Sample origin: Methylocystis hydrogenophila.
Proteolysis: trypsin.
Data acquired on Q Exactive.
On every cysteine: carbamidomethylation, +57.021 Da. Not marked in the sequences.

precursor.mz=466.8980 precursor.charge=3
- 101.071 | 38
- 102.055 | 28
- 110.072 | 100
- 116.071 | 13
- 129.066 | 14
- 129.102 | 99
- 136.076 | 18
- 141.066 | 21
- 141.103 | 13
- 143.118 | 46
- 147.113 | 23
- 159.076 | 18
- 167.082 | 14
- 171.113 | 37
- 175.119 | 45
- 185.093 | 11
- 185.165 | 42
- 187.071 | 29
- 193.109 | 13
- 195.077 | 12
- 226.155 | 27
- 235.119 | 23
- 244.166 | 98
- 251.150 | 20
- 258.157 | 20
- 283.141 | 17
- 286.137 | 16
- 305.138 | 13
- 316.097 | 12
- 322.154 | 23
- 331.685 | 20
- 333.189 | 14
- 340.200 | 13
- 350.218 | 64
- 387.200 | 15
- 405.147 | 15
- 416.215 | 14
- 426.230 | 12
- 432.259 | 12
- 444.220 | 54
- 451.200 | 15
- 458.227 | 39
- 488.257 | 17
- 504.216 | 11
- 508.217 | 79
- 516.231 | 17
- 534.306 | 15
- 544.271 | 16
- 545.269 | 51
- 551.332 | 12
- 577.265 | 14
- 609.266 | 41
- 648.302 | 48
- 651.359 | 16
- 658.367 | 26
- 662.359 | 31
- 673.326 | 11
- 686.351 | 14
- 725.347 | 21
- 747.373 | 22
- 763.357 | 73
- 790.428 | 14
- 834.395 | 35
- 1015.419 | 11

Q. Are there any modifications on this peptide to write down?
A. Yes, the following: oxidation on M11.

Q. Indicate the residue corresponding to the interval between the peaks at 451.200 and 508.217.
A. The interval measures 57.017 and matches glycine (G), residue mass 57.021.

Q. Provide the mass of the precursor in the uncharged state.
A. It comes to 1397.672 Da, via (m/z − 1.00728) × 3.

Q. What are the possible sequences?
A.
  VIHPSQQTGEM[Oxidation]R, probability 0.99

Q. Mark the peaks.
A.
mz,ion
175.119,y1
322.154,y2
451.200,y3
508.217,y4
609.266,y5
305.138,y5^2
350.218,b3
534.306,b5
662.359,b6
331.685,b6^2
790.428,b7
258.157,y2-CH4SO
444.220,y4-CH4SO
545.269,y5-CH4SO
673.326,y6-CH4SO
516.231,y9-H2O^2
387.200,b7-NH3^2
185.165,a2
101.071,imm Q
102.055,imm E
110.072,imm H

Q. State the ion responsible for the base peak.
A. The ion imm H accounts for m/z 110.072: the immonium ion of histidine.